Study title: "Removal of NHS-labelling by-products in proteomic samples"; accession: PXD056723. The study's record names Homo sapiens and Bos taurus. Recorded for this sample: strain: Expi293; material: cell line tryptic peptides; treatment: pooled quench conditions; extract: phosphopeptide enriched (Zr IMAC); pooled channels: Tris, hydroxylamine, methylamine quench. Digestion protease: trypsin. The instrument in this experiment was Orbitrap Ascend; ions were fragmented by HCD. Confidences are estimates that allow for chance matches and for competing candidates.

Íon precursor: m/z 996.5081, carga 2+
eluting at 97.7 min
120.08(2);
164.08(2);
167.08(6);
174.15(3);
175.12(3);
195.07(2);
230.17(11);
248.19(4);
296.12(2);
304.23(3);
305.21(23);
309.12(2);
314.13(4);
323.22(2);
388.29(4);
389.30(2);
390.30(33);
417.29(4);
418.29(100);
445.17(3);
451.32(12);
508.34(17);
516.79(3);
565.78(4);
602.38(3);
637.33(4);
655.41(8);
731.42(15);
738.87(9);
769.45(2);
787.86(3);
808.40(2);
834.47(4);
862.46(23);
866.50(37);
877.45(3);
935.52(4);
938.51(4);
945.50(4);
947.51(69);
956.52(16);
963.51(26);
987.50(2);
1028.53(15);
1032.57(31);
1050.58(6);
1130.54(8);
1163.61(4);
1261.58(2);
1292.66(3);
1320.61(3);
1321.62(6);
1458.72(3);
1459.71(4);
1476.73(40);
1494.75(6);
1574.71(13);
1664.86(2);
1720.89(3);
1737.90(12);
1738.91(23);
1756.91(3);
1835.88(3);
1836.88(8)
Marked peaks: y1 at 451.32, y2 at 508.34, y3 at 655.41, y4 at 769.45, y5 at 866.50, y7 at 1130.54, y7++ at 565.78, y8 at 1261.58, y11 at 1574.71, y11++ at 787.86, b1 at 418.29, b3 at 602.38, b4 at 731.42, b5 at 862.46, y6-H3PO4 at 935.52, y7-H3PO4 at 1032.57, y7-H3PO4++ at 516.79, y8-H3PO4 at 1163.61, y9-H3PO4 at 1292.66, y11-H3PO4 at 1476.73, y11-H3PO4++ at 738.87, b7-H3PO4 at 1028.53, a1 at 390.30, a5 at 834.47, precursor-H3PO4++ at 947.51, precursor-H2O++ at 987.50, int. PSE-H2O at 296.12, int. PSE at 314.13, int. PSEM at 445.17, imm(F) at 120.08, whole tag at 305.21
Candidate sequences:
  (tmtpro)-IPSEMPS(ph)PNFGK(tmtpro) (99%)
Formula: C74[13C]14H141N16[15N]4O27PS; Intensity explained: 72%; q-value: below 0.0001; From protein: Sodium-dependent neutral amino acid transporter B(0)AT2 (SLC6A15, Q9H2J7); Protein positions: 681-692; Species: Homo sapiens; Measured neutral mass: 1991.002 Da; Residues whose order the peaks leave open: P2-S3, P6-S7